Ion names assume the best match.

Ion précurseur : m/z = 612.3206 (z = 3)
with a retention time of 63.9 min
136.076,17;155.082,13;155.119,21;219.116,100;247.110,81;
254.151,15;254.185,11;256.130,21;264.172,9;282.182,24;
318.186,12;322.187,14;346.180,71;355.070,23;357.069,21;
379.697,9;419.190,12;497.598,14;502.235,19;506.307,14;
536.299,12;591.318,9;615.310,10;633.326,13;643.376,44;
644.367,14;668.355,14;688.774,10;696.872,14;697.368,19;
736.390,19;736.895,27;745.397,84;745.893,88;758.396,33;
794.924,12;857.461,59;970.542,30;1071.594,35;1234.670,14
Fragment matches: [(136.076, "Imm-Y"), (155.082, "int(PG)"), (219.116, "a2"), (247.110, "b2"), (254.151, "int(VPG)"), (256.130, "int(PGT)"), (282.182, "b3-CH4SO"), (318.186, "a3"), (322.187, "y2"), (346.180, "b3"), (379.697, "y6++"), (419.190, "int(PGTY)"), (506.307, "y4"), (536.299, "y9++"), (633.326, "int(PGTYTI)"), (643.376, "y5"), (668.355, "y11++"), (696.872, "y12++"), (697.368, "y12++ isotope"), (736.390, "y13-H2O++"), (736.895, "y13-H2O++ isotope"), (745.397, "y13++"), (745.893, "y13++ isotope"), (758.396, "y6"), (794.924, "y14++"), (857.461, "y7"), (970.542, "y8"), (1071.594, "y9"), (1234.670, "y10")]
Matches: {"M[Oxidation]VVPGTYTIVDHAIFR": "very high, 99%"}
Elemental formula: C84H131N21O23S; Explained intensity: 85%; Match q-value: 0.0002; Source protein: Copper-containing nitrite reductase (AO090012000170, Q2UDH5); Taxon: Aspergillus oryzae; Precursor neutral mass: 1833.940 Da; Order taken from the database: M1-V2, A13-I14, F15-R16

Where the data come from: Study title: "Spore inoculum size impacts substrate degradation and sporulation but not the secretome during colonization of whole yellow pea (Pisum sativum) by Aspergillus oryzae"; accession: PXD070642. Species in the dataset: Lathyrus oleraceus and Aspergillus oryzae RIB40. The study asks how spore inoculum size affects solid-state fermentation of whole yellow pea by Aspergillus oryzae, grown for 7 days. Aqueous extracts of colonized peas from different inoculum sizes were compared by secretome proteomics, alongside enzyme assays, colonization, biomass loss and sporulation. Conditions of this sample: material: aqueous extract of colonized pea; time: 7 days; medium: whole yellow pea (solid-state fermentation). Proteins were cut into peptides with trypsin. Measurements were performed with Orbitrap Exploris 480 as the instrument.